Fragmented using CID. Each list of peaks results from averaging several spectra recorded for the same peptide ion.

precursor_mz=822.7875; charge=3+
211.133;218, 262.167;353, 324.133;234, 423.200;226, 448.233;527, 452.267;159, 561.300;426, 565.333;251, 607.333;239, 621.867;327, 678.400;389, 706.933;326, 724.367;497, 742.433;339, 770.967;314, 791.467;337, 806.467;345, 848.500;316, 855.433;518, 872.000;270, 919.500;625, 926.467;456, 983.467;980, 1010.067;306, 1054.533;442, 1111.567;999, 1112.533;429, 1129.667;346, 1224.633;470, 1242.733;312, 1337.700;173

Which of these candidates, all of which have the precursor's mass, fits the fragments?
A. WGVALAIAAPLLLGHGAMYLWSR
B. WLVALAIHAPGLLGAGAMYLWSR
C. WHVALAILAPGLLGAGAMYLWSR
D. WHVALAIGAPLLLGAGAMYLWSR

Final answer: D, WHVALAIGAPLLLGAGAMYLWSR. Counting the matched b and y ions gives 11 for A, 21 for B, 25 for C and 27 for D.

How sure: 99%
Annotated peaks: {"324.133": "b2", "423.200": "b3", "448.233": "y3", "561.300": "y4", "565.333": "b11++", "607.333": "b5", "621.867": "b12++", "678.400": "b13++", "706.933": "b14++", "724.367": "y5", "742.433": "b15++", "770.967": "b16++", "791.467": "b7", "806.467": "b17++", "848.500": "b8", "855.433": "y6", "872.000": "b18++", "919.500": "b9", "926.467": "y7", "983.467": "y8", "1010.067": "b20++", "1054.533": "y9", "1111.567": "y10", "1129.667": "b11", "1224.633": "y11", "1242.733": "b12", "1337.700": "y12"}